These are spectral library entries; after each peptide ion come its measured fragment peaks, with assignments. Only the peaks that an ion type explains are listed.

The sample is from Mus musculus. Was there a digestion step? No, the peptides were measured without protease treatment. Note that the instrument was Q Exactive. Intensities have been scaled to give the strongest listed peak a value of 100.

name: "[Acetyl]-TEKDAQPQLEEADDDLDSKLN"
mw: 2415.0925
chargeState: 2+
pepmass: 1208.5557
mz_values: [216.134,374.238,444.247,461.272,498.218,516.228,576.295,587.266,697.308,698.298,715.325,804.405,919.435,940.428,1053.520,1182.557,1199.549,1363.592,1497.652,1684.746,1701.786,1955.817,2284.029]
intensity_values: [24,12,11,37,21,42,12,30,11,28,65,11,13,14,16,14,10,16,11,37,100,11,41]
assignment: ["int(SK)","y3","y4-NH3","y4","b4-H2O","b4","y5","b5","b6-H2O","b6-NH3","b6","y7","y8","b8","b9","b10","prec-H2O^2","y12","b13","y15-NH3","y15","b17","b20"]
Conf.: 99%

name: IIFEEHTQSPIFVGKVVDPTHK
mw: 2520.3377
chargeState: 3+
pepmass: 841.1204
mz_values: [110.071,120.081,129.102,186.123,199.180,227.174,284.171,464.260,482.270,696.367,795.432,870.433,913.493,923.533,945.519,980.551,998.490,1067.509,1079.628,1085.526,1182.570,1226.682,1295.669,1436.818,1442.728,1541.781,1752.978,1890.009,2040.065,2148.091,2277.151,2295.173,2408.277,2521.335]
intensity_values: [12,11,13,5,10,7,6,5,33,6,8,3,4,4,3,15,3,6,5,10,5,5,7,3,6,4,5,6,31,5,3,27,4,100]
assignment: ["imm H","imm F","y1-H2O","int(GK)","a2","b2","y2","y4-H2O","y4","y6","y7","b7","b16^2","y8","y17^2","y9","b8","b9-H2O","y10","b9","b10","y11","b11","y13","b12","b13","y16","y17","b18","y19","y20-H2O","y20","y21","prec"]
Conf.: 99%